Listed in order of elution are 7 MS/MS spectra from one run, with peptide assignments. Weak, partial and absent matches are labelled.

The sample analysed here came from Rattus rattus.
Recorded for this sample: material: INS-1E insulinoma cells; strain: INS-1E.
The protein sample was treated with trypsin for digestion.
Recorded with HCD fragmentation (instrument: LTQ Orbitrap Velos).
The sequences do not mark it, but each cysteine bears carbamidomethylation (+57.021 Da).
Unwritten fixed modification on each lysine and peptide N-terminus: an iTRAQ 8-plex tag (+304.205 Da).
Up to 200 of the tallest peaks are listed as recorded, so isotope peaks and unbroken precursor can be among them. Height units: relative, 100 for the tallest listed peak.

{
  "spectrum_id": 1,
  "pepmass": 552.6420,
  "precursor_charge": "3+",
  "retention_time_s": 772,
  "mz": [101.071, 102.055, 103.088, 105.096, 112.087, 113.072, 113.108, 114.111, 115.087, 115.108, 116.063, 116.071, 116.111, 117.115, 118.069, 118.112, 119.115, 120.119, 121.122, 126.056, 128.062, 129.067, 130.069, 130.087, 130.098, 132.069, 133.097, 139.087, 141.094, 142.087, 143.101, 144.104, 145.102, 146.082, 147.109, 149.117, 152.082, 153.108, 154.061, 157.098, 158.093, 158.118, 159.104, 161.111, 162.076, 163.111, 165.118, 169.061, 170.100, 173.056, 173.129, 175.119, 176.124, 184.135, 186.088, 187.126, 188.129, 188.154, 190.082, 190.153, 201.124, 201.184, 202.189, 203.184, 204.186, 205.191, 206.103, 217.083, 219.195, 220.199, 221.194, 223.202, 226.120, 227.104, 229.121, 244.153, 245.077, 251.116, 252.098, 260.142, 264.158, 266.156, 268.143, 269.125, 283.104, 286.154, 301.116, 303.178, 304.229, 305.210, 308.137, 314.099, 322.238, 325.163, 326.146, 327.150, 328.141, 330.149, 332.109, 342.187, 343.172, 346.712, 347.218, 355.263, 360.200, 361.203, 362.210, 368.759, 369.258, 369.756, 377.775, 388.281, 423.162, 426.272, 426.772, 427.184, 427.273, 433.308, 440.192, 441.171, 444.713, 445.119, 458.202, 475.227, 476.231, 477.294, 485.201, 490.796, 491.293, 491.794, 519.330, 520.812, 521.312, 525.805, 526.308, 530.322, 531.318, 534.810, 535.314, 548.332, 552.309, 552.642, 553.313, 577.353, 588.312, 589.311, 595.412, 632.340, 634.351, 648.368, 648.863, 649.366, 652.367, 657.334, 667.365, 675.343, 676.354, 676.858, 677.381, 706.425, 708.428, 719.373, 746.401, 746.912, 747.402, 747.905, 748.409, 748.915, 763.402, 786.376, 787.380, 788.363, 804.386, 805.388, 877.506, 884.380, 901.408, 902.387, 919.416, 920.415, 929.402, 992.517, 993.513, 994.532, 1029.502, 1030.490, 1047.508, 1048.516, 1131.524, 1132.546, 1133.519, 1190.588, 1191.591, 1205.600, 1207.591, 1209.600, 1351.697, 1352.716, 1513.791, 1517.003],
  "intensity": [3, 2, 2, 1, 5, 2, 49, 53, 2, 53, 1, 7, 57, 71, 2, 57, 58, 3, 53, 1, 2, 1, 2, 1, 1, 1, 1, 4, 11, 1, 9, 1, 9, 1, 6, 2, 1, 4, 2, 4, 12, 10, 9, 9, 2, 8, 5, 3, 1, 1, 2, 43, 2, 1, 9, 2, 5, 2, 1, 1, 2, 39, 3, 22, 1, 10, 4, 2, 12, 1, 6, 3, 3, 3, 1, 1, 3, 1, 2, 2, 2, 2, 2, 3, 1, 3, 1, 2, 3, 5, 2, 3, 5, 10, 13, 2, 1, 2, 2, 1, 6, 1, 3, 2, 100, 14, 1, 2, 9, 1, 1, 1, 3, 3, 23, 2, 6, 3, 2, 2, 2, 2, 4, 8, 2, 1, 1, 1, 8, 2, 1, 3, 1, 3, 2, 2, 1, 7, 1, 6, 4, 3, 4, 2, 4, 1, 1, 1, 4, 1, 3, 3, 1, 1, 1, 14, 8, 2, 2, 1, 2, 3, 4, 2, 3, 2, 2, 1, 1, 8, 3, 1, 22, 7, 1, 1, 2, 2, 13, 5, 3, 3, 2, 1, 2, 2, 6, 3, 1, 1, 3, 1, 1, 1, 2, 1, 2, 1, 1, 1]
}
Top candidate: KDESLDGQR
Confidence in the match: confident, 98%
Elemental formula: C55[13C]14H118N20[15N]2O24
Calculated mass: 1654.9100 Da
Bonds covered: 8 of 8
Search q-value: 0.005
From protein: Thyroid hormone receptor interactor 4 (Trip4, A0ABK0LWZ7)
Annotation:
mz,ion
101.071,Q immonium
102.055,E immonium
112.087,R-NH3 immonium
113.108,tag reporter
114.111,tag reporter
115.108,tag reporter
116.111,tag reporter
117.115,tag reporter
118.112,tag reporter
119.115,tag reporter
120.119,tag reporter
121.122,tag reporter
158.093,y1-NH3
173.056,int. DG
173.129,int. SL-CO
175.119,y1
176.124,y1 isotope
186.088,int. GQ
201.124,int. SL
217.083,int. ES
229.121,int. LD
245.077,int. DE
286.154,y2-NH3
301.116,int. DGQ
303.178,y2
305.210,whole tag
314.099,int. DES-H2O
332.109,int. DES
342.187,y3-H2O
343.172,y3-NH3
360.200,y3
361.203,y3 isotope
362.210,y3 2nd isotope
369.258,b1^2+
369.756,b1^2+ isotope
426.772,b2^2+
427.273,b2^2+ isotope
458.202,y4-NH3
475.227,y4
476.231,y4 isotope
491.293,b3^2+
491.794,b3^2+ isotope
525.805,b4-H2O^2+
526.308,b4-H2O^2+ isotope
534.810,b4^2+
535.314,b4^2+ isotope
552.642,precursor^3+
588.312,y5
589.311,y5 isotope
648.863,b6^2+
649.366,b6^2+ isotope
657.334,y6-H2O
675.343,y6
676.354,y6 isotope
677.381,b7^2+
786.376,y7-H2O
787.380,y7-H2O isotope
804.386,y7
805.388,y7 isotope
901.408,y8-H2O
902.387,y8-NH3
919.416,y8
920.415,y8 isotope

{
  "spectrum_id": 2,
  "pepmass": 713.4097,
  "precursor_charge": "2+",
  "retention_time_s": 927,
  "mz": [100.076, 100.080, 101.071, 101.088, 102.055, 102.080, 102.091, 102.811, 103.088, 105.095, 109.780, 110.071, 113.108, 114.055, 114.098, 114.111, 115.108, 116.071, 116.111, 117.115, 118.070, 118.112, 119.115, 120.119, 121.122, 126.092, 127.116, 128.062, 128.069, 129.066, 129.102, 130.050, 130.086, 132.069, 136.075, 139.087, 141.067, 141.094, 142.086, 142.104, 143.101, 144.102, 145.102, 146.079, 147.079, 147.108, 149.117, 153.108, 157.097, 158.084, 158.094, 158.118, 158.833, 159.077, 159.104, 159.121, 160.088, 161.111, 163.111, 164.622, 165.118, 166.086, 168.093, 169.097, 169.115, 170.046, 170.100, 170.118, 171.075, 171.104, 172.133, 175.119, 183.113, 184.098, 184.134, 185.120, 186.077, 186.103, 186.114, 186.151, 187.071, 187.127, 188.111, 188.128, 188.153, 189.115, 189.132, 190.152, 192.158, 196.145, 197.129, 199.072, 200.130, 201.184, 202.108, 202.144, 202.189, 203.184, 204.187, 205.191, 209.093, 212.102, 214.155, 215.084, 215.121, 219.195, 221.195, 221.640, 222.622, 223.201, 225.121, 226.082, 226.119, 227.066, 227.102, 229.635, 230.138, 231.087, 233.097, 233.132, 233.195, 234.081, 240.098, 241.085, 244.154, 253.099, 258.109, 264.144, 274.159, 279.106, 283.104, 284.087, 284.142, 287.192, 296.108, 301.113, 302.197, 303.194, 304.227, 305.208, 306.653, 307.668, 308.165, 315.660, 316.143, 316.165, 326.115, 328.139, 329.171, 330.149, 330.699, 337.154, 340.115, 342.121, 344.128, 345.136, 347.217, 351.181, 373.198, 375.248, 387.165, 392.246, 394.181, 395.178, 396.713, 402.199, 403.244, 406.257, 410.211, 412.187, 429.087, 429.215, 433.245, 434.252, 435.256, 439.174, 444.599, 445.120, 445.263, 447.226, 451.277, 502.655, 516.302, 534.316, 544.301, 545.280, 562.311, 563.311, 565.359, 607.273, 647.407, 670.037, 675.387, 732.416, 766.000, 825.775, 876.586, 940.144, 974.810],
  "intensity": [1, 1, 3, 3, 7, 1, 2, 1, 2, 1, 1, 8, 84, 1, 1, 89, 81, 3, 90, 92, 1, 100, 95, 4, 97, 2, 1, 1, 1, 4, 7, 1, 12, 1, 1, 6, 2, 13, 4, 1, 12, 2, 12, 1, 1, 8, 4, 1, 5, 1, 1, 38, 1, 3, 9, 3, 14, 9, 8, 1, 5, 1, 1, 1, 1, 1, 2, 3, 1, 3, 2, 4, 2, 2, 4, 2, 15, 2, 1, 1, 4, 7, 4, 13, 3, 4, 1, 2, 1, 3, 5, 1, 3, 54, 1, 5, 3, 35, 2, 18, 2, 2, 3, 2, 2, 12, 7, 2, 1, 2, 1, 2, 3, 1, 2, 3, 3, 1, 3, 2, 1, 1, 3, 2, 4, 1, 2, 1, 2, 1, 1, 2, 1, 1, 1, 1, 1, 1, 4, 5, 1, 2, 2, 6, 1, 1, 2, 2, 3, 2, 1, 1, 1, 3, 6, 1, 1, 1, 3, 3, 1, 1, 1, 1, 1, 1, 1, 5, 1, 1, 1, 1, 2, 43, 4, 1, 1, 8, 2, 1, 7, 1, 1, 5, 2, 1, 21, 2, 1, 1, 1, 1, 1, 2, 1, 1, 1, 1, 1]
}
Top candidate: EQIGENK
Confidence in the match: doubtful, 35%
Other possibilities: other, leaning, 65%
Annotation:
mz,ion
101.071,Q immonium
102.055,E immonium
113.108,tag reporter
114.111,tag reporter
115.108,tag reporter
116.111,tag reporter
117.115,tag reporter
118.112,tag reporter
119.115,tag reporter
120.119,tag reporter
121.122,tag reporter
305.208,whole tag
406.257,a1
434.252,b1
435.256,b1 isotope
534.316,a2
544.301,b2-H2O
545.280,b2-NH3
562.311,b2
563.311,b2 isotope
565.359,y2
647.407,a3
675.387,b3
732.416,b4

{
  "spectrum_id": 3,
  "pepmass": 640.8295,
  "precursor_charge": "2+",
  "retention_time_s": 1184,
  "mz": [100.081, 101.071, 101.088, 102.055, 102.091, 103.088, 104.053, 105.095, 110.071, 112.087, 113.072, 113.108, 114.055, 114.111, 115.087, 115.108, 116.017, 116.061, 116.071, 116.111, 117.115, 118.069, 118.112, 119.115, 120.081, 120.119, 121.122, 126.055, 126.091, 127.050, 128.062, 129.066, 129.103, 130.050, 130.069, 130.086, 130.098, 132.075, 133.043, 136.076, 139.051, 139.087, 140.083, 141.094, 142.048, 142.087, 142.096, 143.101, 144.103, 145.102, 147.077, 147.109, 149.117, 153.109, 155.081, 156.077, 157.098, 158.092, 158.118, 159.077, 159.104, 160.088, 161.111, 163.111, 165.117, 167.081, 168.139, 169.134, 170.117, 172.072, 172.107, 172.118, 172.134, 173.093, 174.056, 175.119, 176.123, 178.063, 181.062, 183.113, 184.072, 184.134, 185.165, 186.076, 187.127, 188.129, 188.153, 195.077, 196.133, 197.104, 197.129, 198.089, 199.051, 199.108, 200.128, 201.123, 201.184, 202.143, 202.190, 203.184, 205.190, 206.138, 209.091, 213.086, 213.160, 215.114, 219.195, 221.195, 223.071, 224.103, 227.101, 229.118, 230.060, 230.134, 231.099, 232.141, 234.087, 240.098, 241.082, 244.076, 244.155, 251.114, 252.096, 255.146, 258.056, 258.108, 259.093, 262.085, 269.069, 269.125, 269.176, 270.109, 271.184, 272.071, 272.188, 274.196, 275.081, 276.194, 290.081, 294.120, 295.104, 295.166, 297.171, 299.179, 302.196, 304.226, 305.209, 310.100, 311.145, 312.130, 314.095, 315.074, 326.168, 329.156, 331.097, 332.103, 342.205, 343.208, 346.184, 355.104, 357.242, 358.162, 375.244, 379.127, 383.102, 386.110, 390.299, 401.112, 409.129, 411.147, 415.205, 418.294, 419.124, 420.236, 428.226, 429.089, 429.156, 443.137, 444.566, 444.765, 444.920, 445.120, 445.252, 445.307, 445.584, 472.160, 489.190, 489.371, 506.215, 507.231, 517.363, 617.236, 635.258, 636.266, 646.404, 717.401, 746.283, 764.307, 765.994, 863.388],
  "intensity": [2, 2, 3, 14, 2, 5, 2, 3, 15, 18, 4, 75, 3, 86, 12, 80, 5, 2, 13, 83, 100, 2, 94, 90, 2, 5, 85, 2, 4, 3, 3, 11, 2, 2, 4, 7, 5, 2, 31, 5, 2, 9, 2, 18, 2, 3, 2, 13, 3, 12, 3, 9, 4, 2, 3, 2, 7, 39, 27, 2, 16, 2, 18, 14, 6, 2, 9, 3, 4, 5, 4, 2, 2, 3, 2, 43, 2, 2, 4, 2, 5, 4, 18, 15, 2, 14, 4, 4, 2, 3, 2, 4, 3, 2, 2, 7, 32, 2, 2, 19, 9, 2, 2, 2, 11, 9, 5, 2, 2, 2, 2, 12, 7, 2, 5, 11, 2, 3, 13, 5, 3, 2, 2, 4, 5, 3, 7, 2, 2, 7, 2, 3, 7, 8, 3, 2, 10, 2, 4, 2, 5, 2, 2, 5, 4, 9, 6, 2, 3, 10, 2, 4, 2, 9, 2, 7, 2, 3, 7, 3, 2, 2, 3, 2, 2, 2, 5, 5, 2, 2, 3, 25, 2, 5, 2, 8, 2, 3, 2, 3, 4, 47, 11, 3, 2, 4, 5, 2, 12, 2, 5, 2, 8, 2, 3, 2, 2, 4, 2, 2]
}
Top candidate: LVEECNGR
Confidence in the match: fairly confident, 95%
Elemental formula: C45[13C]7H89N16[15N]O18S
Calculated mass: 1279.6497 Da
Bonds covered: 7 of 7
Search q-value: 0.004
Annotation:
mz,ion
102.055,E immonium
112.087,R-NH3 immonium
113.108,tag reporter
114.111,tag reporter
115.108,tag reporter
116.111,tag reporter
117.115,tag reporter
118.112,tag reporter
119.115,tag reporter
120.119,tag reporter
121.122,tag reporter
133.043,C(cam) immonium
158.092,y1-NH3
175.119,y1
176.123,y1 isotope
215.114,y2-NH3
232.141,y2
305.209,whole tag
329.156,y3-NH3
332.103,int. CNG
346.184,y3
358.162,int. VEE
390.299,a1
401.112,int. EEC-H2O
418.294,b1
419.124,int. EEC
489.190,y4-NH3
489.371,a2
506.215,y4
517.363,b2
635.258,y5
636.266,y5 isotope
646.404,b3
746.283,y6-H2O
764.307,y6

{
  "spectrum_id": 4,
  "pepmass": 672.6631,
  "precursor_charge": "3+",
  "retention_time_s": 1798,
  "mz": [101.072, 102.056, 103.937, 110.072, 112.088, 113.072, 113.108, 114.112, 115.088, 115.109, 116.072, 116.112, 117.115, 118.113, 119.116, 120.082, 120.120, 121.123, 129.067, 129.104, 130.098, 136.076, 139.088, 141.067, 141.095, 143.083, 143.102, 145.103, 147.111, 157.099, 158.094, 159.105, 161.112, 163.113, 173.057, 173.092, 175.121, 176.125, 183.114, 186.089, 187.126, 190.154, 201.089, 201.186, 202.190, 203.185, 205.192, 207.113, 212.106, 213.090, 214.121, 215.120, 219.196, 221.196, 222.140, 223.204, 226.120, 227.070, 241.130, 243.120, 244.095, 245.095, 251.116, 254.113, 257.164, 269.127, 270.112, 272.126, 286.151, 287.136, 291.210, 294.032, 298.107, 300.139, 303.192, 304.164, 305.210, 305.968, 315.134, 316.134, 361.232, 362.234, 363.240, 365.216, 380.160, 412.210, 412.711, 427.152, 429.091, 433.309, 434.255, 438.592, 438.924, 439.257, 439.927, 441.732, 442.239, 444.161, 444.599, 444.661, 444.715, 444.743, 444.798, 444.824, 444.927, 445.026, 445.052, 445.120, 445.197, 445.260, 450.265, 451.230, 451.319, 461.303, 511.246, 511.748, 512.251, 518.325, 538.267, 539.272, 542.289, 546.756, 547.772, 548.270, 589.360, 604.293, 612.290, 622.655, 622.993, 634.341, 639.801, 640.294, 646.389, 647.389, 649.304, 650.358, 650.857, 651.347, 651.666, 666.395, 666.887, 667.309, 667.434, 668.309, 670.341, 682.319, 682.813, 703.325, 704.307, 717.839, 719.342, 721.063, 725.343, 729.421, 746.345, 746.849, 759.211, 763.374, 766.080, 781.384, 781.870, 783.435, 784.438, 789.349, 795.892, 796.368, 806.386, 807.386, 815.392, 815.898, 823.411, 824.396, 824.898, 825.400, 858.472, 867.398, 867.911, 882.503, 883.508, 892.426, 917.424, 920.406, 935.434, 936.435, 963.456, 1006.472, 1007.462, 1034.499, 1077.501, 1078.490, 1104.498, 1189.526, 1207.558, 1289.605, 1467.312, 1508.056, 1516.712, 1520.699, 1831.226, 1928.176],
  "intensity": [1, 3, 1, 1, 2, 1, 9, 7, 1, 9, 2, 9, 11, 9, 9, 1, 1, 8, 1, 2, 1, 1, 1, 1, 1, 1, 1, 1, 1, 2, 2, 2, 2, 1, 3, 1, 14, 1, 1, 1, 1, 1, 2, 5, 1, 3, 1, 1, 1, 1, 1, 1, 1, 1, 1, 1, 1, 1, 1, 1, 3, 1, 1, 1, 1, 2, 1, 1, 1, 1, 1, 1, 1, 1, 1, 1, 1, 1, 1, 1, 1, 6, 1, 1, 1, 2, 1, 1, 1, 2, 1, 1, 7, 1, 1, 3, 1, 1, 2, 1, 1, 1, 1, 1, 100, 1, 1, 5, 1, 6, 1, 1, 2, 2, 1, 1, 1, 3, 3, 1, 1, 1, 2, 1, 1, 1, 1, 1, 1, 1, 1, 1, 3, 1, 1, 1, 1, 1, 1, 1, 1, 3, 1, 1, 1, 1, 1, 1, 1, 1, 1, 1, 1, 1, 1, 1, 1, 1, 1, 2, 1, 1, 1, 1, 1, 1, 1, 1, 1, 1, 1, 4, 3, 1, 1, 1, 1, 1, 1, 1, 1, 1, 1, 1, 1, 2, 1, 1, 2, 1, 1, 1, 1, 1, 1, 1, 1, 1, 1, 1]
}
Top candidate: GVGAGM(+15.99)EAAERESFER
Confidence in the match: confident, 99%
Elemental formula: C76[13C]7H134N25[15N]O30S
Calculated mass: 2014.9685 Da
Bonds covered: 13 of 15
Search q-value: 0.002
From protein: Huntingtin interacting protein 1 (Hip1, A0A8I6GA90)
Annotation:
mz,ion
102.056,E immonium
112.088,R-NH3 immonium
113.108,tag reporter
114.112,tag reporter
115.109,tag reporter
116.112,tag reporter
117.115,tag reporter
118.113,tag reporter
119.116,tag reporter
120.120,tag reporter
121.123,tag reporter
158.094,y1-NH3
175.121,y1
176.125,y1 isotope
186.089,int. GAG
226.120,y3^2+
254.113,int. EAA-H2O
272.126,int. EAA
286.151,y2-H2O
287.136,y2-NH3
304.164,y2
305.210,whole tag
362.234,b1
363.240,b1 isotope
412.210,y6^2+
412.711,y6^2+ isotope
433.309,a2
451.230,y3
461.303,b2
518.325,b3
538.267,y4
539.272,y4 isotope
547.772,y9^2+
548.270,y9^2+ isotope
589.360,b4
612.290,y10^2+
646.389,b5
647.389,b5 isotope
649.304,y5-H2O
667.309,y5
668.309,y5 isotope
729.421,b6-CH4SO
806.386,y6-NH3
807.386,y6-NH3 isotope
823.411,y6
858.472,b7-CH4SO
935.434,y7-NH3
936.435,y7-NH3 isotope
1006.472,y8-NH3
1007.462,y8-NH3 isotope
1077.501,y9-NH3
1078.490,y9-NH3 isotope

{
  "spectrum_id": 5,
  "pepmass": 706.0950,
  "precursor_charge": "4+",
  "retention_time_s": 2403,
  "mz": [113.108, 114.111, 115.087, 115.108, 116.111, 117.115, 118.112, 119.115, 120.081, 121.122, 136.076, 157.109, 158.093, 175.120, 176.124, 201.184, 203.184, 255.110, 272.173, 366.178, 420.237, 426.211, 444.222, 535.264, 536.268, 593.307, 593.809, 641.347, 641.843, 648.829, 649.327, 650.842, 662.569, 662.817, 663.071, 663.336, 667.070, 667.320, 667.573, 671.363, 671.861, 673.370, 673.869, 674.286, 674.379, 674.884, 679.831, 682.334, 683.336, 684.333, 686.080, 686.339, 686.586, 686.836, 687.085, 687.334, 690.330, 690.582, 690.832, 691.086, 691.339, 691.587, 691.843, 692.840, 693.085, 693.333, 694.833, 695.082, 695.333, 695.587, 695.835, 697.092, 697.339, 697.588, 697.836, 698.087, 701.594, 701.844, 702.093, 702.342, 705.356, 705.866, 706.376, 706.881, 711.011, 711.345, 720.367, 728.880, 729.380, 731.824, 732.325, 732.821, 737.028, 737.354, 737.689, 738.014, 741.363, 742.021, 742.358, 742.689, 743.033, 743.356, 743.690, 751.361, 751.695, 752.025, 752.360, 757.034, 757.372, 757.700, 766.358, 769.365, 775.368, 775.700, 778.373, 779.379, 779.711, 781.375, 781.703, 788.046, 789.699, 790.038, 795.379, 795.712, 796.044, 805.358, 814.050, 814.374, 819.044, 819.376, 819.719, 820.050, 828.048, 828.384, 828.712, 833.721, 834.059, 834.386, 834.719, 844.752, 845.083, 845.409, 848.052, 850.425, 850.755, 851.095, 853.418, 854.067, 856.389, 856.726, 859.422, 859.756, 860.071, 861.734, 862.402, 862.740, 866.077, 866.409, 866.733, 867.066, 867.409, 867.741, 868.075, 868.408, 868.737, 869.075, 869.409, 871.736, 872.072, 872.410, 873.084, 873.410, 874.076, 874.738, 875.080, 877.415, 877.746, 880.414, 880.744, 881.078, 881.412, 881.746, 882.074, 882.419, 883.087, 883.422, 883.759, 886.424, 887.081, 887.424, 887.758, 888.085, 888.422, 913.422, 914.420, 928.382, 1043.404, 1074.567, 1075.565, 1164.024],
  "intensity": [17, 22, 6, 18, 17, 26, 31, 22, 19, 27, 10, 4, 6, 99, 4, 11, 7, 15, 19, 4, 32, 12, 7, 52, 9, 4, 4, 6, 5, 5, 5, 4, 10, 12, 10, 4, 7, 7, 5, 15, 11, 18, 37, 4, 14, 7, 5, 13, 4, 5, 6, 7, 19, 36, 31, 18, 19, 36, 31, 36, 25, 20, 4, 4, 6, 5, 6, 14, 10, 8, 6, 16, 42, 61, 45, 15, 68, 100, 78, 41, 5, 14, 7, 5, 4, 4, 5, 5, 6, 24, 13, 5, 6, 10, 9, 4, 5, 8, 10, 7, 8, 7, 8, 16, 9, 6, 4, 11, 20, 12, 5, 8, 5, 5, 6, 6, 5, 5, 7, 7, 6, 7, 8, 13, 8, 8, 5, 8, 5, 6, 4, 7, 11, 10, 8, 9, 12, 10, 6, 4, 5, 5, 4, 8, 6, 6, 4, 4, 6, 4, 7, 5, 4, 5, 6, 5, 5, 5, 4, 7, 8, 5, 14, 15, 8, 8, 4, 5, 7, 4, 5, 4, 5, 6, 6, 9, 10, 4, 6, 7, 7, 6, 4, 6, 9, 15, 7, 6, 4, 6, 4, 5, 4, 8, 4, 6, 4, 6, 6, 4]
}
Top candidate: no confident match

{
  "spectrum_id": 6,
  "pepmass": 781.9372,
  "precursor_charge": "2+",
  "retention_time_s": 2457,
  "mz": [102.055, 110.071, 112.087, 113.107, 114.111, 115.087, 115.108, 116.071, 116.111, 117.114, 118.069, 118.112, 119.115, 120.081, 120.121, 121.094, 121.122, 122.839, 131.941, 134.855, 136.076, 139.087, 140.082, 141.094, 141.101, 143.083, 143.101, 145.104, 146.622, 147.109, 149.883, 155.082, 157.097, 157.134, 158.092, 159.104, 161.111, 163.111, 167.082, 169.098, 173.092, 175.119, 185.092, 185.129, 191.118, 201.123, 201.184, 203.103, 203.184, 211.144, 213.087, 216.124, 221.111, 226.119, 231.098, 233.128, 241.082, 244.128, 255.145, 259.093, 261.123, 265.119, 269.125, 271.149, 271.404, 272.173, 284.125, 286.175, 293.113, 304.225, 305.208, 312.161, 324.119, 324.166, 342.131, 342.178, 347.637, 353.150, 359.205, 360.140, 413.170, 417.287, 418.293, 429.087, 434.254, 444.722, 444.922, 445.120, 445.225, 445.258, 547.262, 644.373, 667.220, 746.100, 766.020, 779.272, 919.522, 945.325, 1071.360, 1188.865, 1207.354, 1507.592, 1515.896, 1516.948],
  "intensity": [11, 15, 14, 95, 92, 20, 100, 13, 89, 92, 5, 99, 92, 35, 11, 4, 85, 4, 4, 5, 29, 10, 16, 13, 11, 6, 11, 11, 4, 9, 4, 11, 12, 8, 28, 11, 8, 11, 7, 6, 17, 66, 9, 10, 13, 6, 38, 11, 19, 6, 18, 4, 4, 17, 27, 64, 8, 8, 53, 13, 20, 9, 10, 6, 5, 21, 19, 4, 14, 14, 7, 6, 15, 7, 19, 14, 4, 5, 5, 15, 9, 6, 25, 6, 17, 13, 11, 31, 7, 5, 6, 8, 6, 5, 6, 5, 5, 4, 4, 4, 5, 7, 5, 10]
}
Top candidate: none found

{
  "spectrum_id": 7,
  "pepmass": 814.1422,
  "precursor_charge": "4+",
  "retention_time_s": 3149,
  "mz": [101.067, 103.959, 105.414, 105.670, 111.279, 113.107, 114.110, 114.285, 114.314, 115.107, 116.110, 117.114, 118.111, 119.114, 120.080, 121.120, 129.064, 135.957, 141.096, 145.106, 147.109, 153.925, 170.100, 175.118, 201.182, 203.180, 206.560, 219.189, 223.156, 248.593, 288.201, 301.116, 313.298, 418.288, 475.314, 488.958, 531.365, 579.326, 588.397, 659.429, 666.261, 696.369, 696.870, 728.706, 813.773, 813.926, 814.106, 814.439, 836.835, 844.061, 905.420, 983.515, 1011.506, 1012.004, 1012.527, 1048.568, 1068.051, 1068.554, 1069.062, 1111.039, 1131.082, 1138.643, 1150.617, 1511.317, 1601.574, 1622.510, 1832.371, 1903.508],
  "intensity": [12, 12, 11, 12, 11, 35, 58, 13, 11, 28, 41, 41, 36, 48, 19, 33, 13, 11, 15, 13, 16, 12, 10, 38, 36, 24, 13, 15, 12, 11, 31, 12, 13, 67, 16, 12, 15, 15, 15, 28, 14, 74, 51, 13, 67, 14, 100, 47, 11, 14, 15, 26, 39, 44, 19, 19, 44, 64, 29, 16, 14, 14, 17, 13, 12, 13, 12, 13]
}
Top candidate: no reliable match